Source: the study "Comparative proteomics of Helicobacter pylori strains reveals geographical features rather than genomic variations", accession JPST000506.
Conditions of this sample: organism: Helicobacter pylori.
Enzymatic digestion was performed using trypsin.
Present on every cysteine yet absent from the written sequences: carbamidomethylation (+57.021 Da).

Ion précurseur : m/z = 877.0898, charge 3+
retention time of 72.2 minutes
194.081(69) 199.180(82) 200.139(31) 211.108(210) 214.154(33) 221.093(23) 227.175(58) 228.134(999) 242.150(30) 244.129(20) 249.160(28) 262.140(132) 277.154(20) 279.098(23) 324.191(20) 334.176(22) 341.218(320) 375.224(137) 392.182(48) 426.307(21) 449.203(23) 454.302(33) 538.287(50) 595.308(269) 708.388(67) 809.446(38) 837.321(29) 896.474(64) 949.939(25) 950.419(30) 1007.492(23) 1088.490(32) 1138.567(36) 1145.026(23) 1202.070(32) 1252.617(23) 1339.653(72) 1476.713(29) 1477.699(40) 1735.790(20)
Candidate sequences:
1. VQIIYDYGSNHSNNQSTIGYLDK, probability 0.99
Elemental formula: C115H173N31O40 | Calculated mass: 2628.2456 Da | Error: +0.7 ppm | Share of listed intensity explained: 92% | Bonds covered: 14 of 22 | Protein's organism: Helicobacter pylori | Observed mass: 2628.248 Da
Assignments: 228.134 b2, 341.218 b3, 595.308 y5, 211.108 b2-NH3, 375.224 y3, 262.140 y2, 199.180 internal II-CO, 1339.653 y12, 708.388 y6, 896.474 y8, 227.175 internal II, 538.287 y4, 392.182 internal IYD, 809.446 y7, 1138.567 y10, 454.302 b4, 214.154 internal QI-CO, 1088.490 y19++, 200.139 a2, 242.150 internal QI, 1476.713 y13, 249.160 internal IY-CO, 449.203 internal GYLD, 1252.617 y11, 279.098 internal YD, 221.093 internal YG, 1145.026 y20++, 334.176 internal IGY, 426.307 a4, 244.129 y2-H2O, 277.154 internal IY, 324.191 b3-NH3